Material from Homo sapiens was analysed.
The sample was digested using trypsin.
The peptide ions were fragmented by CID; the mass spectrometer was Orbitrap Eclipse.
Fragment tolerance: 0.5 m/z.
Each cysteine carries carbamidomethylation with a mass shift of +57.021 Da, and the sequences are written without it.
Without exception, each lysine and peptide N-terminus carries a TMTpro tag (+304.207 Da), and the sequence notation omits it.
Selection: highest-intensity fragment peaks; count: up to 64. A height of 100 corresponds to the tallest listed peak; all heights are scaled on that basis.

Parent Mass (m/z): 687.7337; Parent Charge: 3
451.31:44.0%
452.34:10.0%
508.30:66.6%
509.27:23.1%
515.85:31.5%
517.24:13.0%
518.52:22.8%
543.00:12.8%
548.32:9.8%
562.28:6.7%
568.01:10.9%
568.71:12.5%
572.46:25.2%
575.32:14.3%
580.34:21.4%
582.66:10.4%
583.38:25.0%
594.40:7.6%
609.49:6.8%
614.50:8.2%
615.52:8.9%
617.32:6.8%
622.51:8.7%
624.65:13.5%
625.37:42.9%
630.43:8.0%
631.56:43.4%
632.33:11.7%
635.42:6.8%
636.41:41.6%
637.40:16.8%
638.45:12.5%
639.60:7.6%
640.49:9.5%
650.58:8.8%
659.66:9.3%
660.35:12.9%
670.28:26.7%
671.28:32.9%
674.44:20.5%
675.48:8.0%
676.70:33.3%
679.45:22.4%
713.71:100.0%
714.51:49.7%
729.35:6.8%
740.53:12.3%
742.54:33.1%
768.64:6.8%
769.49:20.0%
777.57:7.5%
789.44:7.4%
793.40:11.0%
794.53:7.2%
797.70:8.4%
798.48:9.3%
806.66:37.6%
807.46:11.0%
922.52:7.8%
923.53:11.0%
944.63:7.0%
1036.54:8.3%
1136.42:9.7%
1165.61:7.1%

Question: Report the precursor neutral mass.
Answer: Result 2060.179 Da; calc: (m/z − 1.00728) × 3.

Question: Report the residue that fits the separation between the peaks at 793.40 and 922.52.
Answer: Observed 129.12, residue mass 129.04, matched to glutamate (E).

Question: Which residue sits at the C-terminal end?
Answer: The residue is lysine (K).

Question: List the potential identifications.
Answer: VILYELENFQGK
Probability correct: 0.99

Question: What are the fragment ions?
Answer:
713.71 → b9²⁺
508.30 → y2
451.31 → y1
636.41 → y3
509.27 → y2 M+1
518.52 → b6²⁺
637.40 → y3 M+1
517.24 → b2
793.40 → b4
452.34 → y1 M+1
630.43 → b3
922.52 → b5
777.57 → b10²⁺
794.53 → b4 M+1
768.64 → b10-H2O²⁺

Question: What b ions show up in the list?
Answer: b2, b3, b4, b5, b6, b9 and b10.

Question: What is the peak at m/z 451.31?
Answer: What appears at m/z 451.31 is y1, namely the last residue (K), charge 1+.